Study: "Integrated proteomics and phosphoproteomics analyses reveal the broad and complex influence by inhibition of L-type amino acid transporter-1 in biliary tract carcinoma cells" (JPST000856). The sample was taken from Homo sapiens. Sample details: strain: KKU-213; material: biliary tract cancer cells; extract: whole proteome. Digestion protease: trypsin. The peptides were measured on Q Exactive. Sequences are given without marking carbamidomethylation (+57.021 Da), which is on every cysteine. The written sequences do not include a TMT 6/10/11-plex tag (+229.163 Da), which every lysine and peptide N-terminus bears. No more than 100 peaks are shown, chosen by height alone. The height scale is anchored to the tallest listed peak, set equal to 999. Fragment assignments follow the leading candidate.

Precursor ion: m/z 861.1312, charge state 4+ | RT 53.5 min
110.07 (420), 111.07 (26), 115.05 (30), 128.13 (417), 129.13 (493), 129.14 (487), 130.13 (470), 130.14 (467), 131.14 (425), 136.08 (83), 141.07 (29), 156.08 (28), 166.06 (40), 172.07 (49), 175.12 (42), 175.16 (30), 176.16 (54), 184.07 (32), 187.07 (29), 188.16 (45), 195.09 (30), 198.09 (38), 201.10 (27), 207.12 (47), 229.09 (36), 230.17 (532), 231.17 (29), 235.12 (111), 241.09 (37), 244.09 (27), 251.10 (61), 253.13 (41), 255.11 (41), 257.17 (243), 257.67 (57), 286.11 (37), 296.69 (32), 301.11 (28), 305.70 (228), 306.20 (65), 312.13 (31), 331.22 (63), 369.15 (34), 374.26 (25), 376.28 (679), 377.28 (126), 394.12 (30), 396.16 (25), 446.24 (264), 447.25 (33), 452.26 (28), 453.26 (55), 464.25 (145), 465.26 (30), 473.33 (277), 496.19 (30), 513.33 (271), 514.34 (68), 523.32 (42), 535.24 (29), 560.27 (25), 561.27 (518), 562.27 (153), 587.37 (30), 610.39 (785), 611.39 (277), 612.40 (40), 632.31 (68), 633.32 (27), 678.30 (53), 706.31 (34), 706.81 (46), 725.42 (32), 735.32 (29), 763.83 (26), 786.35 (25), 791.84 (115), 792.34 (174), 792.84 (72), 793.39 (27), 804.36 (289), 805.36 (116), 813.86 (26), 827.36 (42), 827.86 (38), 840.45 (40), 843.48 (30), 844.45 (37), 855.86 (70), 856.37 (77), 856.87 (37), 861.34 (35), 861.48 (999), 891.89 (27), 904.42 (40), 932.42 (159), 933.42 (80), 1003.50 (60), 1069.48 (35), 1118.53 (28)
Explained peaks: 376.28 y(1) +K, 513.33 y(2) +H, 257.17 y(2)^2, 610.39 y(3) +P, 305.70 y(3)^2, 725.42 y(4) +D, 840.45 y(5) +D, 1003.50 y(6) +Y, 1118.53 y(7) +N[Deamidated], 331.22 b(1) +T, 446.24 b(2) +D, 561.27 b(3) +N[Deamidated], 632.31 b(4) +A, 804.36 b(6) +GD, 932.42 b(7) +Q, 1069.48 b(8) +H, 535.24 b(8)^2, 706.31 b(14)^2, 791.84 b(17)^2 +GGG, 827.36 b(18)^2 +A, 855.86 b(19)^2 +G, 786.35 b(6)-H2O, 904.42 a(7), 115.05 internal GG, 172.07 internal GGG, 187.07 internal N[Deamidated]A, 195.09 internal HG, 207.12 internal PH-CO, 229.09 internal GGGG, 235.12 internal PH, 244.09 internal DQ, 301.11 internal GDQ, 394.12 internal N[Deamidated]YD, 110.07 immonium H, 136.08 immonium Y, 230.17 whole tag, 128.13 reporter ion, 129.13 reporter ion, 129.14 reporter ion, 130.13 reporter ion, 130.14 reporter ion, 131.14 reporter ion, 111.07 immonium H isotope, 231.17 whole tag isotope, 257.67 y(2)^2 isotope, 306.20 y(3)^2 isotope, 377.28 y(1) isotope, 447.25 b(2) isotope, 514.34 y(2) isotope, 562.27 b(3) isotope, 611.39 y(3) isotope, 612.40 y(3) 2nd isotope, 633.32 b(4) isotope, 706.81 b(14)^2 isotope, 792.34 b(17)^2 isotope, 792.84 b(17)^2 2nd isotope, 805.36 b(6) isotope, 827.86 b(18)^2 isotope, 856.37 b(19)^2 isotope, 856.87 b(19)^2 2nd isotope, 933.42 b(7) isotope
Leading candidate: TDN[Deamidated]AGDQHGGGGGGGGGAGAAGGGGGGEN[Deamidated]YDDPHK
P(correct): 95%
PTMs: deamidation on N3 and deamidation on N29 | Molecular formula: C132[13C]8H207N43[15N]2O57 | Precursor mass error: +1.9 ppm | Bond coverage: 18 of 34 | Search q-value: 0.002 | From protein: Heterogeneous nuclear ribonucleoprotein L (HNRNPL, P14866) | Location: 63-97